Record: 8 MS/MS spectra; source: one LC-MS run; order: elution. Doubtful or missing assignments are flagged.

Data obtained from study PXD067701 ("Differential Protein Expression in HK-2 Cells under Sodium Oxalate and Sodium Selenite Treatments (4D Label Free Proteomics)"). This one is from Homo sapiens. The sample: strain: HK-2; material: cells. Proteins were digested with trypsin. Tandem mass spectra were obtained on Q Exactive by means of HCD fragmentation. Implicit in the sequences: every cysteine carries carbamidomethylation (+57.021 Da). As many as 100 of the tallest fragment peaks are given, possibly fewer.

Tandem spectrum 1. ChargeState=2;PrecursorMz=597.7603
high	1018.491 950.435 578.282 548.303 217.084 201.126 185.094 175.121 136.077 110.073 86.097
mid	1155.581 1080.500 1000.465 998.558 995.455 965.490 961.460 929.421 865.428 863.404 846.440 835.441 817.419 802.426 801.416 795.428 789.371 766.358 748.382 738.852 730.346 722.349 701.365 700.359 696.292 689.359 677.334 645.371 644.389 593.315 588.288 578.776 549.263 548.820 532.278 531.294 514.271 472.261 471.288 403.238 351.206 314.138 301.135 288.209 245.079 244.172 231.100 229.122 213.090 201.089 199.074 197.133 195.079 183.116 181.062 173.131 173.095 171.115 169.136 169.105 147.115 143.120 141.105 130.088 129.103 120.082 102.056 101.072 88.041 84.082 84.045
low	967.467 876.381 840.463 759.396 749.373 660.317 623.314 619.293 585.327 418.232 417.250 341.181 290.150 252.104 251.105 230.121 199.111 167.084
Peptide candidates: {"DESDAEMELR": "85%"}
Chemical formula: C46H75N13O22S | Precursor neutral mass: 1193.506 Da
Identified fragments:
175.12: y1
288.21: y2
417.25: y3
677.33: y5
748.38: y6
863.40: y7
950.44: y8
245.08: b2
660.32: y5-NH3
88.04: a1
217.08: a2
84.05: E-H2O immonium
86.10: L/I immonium
102.06: E immonium

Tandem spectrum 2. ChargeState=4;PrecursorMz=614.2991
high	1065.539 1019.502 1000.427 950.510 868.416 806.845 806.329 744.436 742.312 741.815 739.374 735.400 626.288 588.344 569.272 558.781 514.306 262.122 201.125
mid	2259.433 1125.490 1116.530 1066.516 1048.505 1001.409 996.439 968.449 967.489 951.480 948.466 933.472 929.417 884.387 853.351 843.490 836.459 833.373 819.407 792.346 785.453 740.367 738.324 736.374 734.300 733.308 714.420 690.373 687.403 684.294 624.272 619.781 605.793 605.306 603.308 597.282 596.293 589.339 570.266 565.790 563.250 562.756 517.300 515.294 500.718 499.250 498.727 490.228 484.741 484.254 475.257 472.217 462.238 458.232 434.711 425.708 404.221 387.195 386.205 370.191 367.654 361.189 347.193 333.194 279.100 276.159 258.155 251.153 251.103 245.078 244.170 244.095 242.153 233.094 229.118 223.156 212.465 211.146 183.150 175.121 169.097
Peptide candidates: {"HIDCAHVYQNEN(+0.98)EVGVAIQEK": "95%"}
Chemical formula: C104H160N30O37S | Precursor neutral mass: 2453.167 Da
Identified fragments:
276.16: y2
404.22: y3
517.30: y4
588.34: y5
687.40: y6
744.44: y7
843.49: y8
251.15: b2
734.30: b6
367.65: b6^2+
833.37: b7
996.44: b8
498.73: b8^2+
562.76: b9^2+
619.78: b10^2+
684.29: b11^2+
741.82: b12^2+
806.33: b13^2+
884.39: b15^2+
386.21: y3-H2O
387.20: y3-NH3
733.31: b12-NH3^2+
223.16: a2
968.45: a8
742.31: b12^2+ isotope

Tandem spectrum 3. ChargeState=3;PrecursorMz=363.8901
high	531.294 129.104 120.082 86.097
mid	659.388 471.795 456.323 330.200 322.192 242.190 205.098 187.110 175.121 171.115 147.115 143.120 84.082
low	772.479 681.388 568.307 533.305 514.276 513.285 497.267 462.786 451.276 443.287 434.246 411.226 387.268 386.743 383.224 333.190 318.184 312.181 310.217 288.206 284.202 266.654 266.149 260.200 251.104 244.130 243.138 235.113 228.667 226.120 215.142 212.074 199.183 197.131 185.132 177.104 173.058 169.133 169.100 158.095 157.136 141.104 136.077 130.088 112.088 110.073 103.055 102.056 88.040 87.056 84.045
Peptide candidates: {"FGLLKPTSAR": "99%"}
Chemical formula: C50H84N14O13 | Precursor neutral mass: 1088.648 Da
Identified fragments:
175.12: y1
333.19: y3
434.25: y4
531.29: y5
266.15: y5^2+
659.39: y6
330.20: y6^2+
772.48: y7
386.74: y7^2+
443.29: y8^2+
471.80: y9^2+
205.10: b2
318.18: b3
158.10: y1-NH3
513.29: y5-H2O
514.28: y5-NH3
462.79: y9-H2O^2+
177.10: a2
143.12: int. GL-CO
171.12: int. GL
242.19: int. LK
284.20: int. GLL
84.08: K-NH3 immonium
86.10: L/I immonium
112.09: R-NH3 immonium
120.08: F immonium

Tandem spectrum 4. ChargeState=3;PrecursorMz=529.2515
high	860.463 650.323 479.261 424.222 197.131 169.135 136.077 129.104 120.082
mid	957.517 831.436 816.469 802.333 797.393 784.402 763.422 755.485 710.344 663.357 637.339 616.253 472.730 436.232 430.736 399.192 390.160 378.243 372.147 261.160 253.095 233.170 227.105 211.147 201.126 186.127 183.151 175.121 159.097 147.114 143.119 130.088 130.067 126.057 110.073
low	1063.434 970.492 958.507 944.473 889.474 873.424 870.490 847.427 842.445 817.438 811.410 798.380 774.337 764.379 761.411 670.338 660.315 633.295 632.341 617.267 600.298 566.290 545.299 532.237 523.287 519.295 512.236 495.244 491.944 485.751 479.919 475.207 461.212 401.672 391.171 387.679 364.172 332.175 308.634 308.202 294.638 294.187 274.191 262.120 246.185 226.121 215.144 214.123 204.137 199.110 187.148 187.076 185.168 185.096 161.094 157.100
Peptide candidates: {"DHHPEWFNVYNK": "99%"}
Chemical formula: C74H96N20O20 | Precursor neutral mass: 1584.733 Da
Identified fragments:
147.11: y1
261.16: y2
424.22: y3
523.29: y4
637.34: y5
784.40: y6
970.49: y7
485.75: y7^2+
253.10: b2
390.16: b3
616.25: b5
308.63: b5^2+
802.33: b6
401.67: b6^2+
475.21: b7^2+
1063.43: b8
532.24: b8^2+
129.10: y1-H2O
130.09: y1-NH3
372.15: b3-H2O
774.34: a6
110.07: H immonium
120.08: F immonium
136.08: Y immonium

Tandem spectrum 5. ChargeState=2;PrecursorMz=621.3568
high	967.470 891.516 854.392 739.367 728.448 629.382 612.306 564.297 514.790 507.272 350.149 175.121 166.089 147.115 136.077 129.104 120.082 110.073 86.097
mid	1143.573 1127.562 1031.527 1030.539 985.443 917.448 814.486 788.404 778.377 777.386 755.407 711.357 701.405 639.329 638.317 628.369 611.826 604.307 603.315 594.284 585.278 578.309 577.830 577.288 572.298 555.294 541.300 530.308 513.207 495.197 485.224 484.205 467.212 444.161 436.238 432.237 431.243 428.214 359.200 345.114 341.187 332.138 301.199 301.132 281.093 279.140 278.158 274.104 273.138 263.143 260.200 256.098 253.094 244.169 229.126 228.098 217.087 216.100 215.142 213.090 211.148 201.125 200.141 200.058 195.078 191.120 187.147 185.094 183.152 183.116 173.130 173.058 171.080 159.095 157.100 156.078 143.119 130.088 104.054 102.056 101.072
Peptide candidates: {"SPDKIPWSALK": "60%"}
Precursor neutral mass: 1240.699 Da
Identified fragments:
147.12: y1
260.20: y2
701.41: y6
814.49: y7
577.83: y10^2+
185.09: b2
428.21: b4
541.30: b5
129.10: y1-H2O
130.09: y1-NH3
157.10: a2
86.10: L/I immonium
159.10: W immonium

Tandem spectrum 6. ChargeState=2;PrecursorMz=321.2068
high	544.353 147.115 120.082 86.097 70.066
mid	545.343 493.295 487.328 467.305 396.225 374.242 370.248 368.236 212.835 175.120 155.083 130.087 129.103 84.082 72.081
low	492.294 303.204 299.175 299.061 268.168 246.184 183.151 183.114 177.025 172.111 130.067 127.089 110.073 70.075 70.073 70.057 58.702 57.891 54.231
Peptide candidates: {"PGLAGVK": "99%"}
Chemical formula: C29H52N8O8 | Precursor neutral mass: 640.399 Da
Identified fragments:
147.12: y1
246.18: y2
303.20: y3
374.24: y4
487.33: y5
544.35: y6
155.08: b2
268.17: b3
396.23: b5
129.10: y1-H2O
130.09: y1-NH3
127.09: a2
368.24: a5
299.18: int. GLAG
70.07: P immonium
72.08: V immonium
84.08: K-NH3 immonium
86.10: L/I immonium

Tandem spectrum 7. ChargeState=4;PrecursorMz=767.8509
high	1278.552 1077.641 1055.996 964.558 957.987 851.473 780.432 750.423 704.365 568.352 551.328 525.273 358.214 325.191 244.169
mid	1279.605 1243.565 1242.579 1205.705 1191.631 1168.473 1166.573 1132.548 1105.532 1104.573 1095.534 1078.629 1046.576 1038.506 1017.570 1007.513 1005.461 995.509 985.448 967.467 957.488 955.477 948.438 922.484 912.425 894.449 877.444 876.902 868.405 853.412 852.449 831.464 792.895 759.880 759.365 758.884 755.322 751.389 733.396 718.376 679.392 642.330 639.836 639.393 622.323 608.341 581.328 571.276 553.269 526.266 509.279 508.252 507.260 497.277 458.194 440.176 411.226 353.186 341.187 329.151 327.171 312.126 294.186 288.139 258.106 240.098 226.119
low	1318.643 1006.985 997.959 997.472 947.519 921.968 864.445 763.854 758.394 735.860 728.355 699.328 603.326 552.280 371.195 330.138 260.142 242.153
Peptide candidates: {"PQTWADCVTWACHHWHTQYSNNIR": "90%"}
Chemical formula: C135H186N42O38S2 | Precursor neutral mass: 3067.374 Da
Identified fragments:
603.33: y5
894.45: y7
995.51: y8
1132.55: y9
1318.64: y10
728.36: y11^2+
876.90: y13^2+
912.43: y14^2+
1005.46: y15^2+
1056.00: y16^2+
1105.53: y17^2+
1278.55: y20^2+
948.44: y22^3+
226.12: b2
327.17: b3
699.33: b6
868.41: y13-NH3^2+

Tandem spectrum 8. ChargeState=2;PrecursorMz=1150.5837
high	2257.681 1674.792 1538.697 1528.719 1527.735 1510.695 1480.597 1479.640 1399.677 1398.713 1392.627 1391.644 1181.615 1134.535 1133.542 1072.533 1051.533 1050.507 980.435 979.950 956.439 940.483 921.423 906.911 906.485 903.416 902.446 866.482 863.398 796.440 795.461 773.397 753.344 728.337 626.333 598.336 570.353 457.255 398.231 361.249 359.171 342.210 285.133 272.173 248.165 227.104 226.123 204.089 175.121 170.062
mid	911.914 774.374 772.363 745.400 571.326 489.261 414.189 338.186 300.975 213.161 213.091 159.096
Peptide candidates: {"VLEFHFEPNDYFTNSVLTK": "99%"}
Chemical formula: C108H154N24O32 | Precursor neutral mass: 2299.153 Da
Identified fragments:
248.17: y2
361.25: y3
1398.71: y12
1527.74: y13
1674.79: y14
979.95: y16^2+
213.16: b2
489.26: b4
626.33: b5
773.40: b6
902.45: b7
1391.64: b11
1538.70: b12
745.40: y7-NH3
1510.70: y13-NH3
911.91: b15-H2O^2+
598.34: a5